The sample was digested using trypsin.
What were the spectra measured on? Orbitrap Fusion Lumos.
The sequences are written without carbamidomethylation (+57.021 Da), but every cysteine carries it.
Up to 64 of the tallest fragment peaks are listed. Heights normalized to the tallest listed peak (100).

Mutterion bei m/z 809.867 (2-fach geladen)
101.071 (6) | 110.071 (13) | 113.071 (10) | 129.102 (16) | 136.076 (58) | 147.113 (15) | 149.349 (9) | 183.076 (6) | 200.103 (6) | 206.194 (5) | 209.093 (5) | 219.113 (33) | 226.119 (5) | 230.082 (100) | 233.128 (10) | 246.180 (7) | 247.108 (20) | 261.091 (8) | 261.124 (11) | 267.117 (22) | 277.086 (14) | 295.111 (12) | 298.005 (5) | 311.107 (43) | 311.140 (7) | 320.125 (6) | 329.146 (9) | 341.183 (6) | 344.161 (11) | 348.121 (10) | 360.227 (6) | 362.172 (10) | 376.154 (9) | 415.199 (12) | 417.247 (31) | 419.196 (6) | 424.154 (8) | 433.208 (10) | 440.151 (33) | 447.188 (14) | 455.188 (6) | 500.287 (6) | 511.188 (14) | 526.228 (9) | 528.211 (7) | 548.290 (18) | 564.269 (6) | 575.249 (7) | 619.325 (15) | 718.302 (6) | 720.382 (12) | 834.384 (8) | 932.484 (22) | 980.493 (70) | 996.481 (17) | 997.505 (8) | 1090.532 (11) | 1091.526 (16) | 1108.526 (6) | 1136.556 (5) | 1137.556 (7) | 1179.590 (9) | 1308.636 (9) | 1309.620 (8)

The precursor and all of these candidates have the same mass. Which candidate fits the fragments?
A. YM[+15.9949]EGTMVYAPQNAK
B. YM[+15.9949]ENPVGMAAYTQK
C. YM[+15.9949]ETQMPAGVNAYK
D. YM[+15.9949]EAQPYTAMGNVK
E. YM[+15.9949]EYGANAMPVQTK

D.

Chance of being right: 0.99
Fragment assignments: 980.493 is y9, 136.076 is Y immonium, 311.107 is b2, 440.151 is b3, 417.247 is y4, 247.108 is b2-CH4SO, 548.290 is y5, 129.102 is y1-H2O, 1091.526 is y10-NH3, 619.325 is y6, 147.113 is y1, 511.188 is b4, 447.188 is b4-CH4SO, 277.086 is int M[+15.9949]E, 720.382 is y7, 344.161 is int PYT-H2O, 1090.532 is y10-H2O, 261.124 is int PY, 362.172 is int PYT, 433.208 is int PYTA, 233.128 is int PY-CO, 1308.636 is y12, 376.154 is b3-CH4SO, 1179.590 is y11, 329.146 is int EAQ, 246.180 is y2, 575.249 is b5-CH4SO, 200.103 is int AQ, 360.227 is y3, 101.071 is Q immonium, 226.119 is int QP